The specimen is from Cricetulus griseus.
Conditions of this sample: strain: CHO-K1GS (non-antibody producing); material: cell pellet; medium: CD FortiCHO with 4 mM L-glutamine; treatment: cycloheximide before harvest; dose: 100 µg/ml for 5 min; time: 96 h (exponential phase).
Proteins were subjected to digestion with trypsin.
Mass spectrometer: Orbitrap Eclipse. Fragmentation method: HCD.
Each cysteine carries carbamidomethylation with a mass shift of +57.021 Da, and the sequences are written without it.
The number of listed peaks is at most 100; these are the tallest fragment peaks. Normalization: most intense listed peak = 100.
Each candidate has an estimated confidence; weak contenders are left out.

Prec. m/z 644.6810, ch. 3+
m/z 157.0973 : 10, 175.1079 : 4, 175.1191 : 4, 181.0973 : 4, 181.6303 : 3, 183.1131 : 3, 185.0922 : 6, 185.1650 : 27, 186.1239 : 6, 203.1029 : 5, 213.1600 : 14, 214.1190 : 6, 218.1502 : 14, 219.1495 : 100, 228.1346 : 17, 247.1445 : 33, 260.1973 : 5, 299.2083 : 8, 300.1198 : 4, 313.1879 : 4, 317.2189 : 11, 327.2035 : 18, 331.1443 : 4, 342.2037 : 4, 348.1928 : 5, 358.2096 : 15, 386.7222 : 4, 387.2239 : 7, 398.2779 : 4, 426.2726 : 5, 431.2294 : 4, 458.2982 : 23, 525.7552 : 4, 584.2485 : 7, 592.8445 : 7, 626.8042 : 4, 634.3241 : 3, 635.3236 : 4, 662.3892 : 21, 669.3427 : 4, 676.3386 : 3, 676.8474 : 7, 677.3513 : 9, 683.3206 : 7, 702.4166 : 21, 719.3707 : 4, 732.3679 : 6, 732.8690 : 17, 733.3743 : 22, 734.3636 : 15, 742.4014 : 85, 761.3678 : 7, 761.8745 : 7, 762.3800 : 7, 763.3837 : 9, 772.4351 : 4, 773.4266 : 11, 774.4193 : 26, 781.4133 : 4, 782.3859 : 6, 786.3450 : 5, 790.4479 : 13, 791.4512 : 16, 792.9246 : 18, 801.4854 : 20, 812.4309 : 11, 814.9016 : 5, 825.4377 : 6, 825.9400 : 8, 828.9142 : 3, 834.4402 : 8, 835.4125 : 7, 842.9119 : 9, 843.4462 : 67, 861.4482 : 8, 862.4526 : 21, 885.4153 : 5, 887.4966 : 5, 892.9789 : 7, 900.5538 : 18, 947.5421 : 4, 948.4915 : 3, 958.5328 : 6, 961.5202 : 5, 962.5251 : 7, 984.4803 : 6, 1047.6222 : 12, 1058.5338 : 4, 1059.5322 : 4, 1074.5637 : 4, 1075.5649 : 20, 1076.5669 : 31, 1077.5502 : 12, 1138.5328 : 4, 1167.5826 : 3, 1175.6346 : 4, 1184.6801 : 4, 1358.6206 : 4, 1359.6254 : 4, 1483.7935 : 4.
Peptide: FVTTPSDHFVVGQTVVAK, 99%
Modified residues: none; Calculated mass: 1931.0153 Da; Precursor error: +3.1 ppm; Share of listed intensity explained: 45%; Bonds covered: 11 of 17; Precursor neutral mass: 1931.021 Da; Order not fixed by the main ion series: P5-D7, G12-V15, A17-K18
Peak assignments: 157.10 int VG; 175.11 int TT-CO; 185.09 int PS; 203.10 int TT; 218.15 y2; 219.15 a2; 247.14 b2; 299.21 y3-H2O; 300.12 int PSD; 317.22 y3; 348.19 b3; 398.28 y4-H2O; 431.23 b4-H2O; 584.25 int PSDHF; 592.84 y11(2+); 635.32 b12-H2O(2+); 683.32 int PSDHFV; 702.42 y7; 742.40 y14(2+); 792.92 y15(2+); 801.49 y8; 834.44 y16-H2O(2+); 843.45 y16(2+); 885.42 b8; 892.98 y17(2+); 900.55 y9; 1047.62 y10; 1184.68 y11; 1483.79 y14
Apparently also in the isolation window: IVNVVQFEPNK (2+, m/z 643.86): 213.16 b2; 327.20 b3; 358.21 y3; 426.27 b4; 634.32 y5; 762.38 y6; 861.45 y7; 1074.56 y9